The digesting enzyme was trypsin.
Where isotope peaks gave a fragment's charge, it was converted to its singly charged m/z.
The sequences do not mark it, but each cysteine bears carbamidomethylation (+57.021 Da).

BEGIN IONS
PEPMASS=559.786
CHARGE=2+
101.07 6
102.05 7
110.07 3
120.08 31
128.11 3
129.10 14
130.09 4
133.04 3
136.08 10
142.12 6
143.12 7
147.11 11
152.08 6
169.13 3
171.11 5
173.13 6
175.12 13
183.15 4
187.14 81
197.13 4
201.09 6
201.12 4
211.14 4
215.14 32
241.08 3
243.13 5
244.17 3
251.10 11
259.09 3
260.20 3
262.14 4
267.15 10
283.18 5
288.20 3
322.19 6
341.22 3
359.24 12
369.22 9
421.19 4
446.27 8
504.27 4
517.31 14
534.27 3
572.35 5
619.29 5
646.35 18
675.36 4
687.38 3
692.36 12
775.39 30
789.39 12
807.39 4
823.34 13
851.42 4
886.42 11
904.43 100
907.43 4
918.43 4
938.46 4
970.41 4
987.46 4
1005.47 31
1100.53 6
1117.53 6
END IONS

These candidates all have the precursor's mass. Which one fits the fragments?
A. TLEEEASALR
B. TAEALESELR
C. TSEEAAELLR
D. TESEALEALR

It is A, TLEEEASALR. Count of matched b and y ions: 9 for A, 2 for B, 2 for C and 3 for D.

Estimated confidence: 99%
What each peak is:
904.43,y8+
187.14,a2+
215.14,b2+
775.39,y7+
646.35,y6+
517.31,y5+
175.12,y1+
359.24,y3+
886.42,y8-H2O+
446.27,y4+
102.05,imm E
201.09,int EA
243.13,int LE
197.13,b2-H2O+
259.09,int EE
288.20,y2+
241.08,int EE-H2O